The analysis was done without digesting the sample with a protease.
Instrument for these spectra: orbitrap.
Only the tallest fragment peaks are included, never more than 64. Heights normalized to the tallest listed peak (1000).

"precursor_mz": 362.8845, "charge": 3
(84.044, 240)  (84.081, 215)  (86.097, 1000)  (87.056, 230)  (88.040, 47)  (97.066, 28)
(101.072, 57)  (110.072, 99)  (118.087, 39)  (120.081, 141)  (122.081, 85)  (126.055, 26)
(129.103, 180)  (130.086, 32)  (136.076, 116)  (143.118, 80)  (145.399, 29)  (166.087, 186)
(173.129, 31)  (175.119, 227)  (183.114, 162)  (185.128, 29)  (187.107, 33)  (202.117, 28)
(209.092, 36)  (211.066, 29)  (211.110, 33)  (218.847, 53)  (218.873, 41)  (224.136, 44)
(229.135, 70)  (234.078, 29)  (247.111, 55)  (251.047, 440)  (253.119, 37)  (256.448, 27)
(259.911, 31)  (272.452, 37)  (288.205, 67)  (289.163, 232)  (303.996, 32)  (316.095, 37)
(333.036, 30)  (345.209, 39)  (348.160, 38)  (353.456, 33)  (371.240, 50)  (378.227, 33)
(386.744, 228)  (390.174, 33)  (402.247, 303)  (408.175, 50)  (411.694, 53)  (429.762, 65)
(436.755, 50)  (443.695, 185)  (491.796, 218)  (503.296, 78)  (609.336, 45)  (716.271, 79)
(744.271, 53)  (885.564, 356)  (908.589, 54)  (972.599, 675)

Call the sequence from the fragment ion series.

The precursor at m/z 362.8845 with charge 3+ has a neutral mass of 1085.632 Da.

y ladder from the C-terminus, baseline water + proton = 19.018:
y1 175.119: +156.101 = R
y2 289.163: +114.044 = N
y3 402.247: +113.084 = L/I
y4 503.296: +101.049 = T
y 885.564: +382.268 = a stretch that the mass alone does not identify
y 972.599: +87.035 = S
Mass difference, last y ion to MH+: 114.04 = N

These singly charged ions give only part of the sequence: NS[gap 382.268]TLNR. L = Leu or Ile.

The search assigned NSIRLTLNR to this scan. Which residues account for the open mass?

382.268: IRL, 382.269 by calculation
The peptide's calculated mass is 1085.631 Da.

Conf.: 99%
Annotation: 86.097 (immonium L/I); 972.599 (y_8); 885.564 (y_7); 402.247 (y_3); 289.163 (y_2); 87.056 (a_1); 386.744 (y_6 2+); 175.119 (y_1); 503.296 (y_4); 371.240 (internal RLT); 378.227 (y_6-NH3 2+)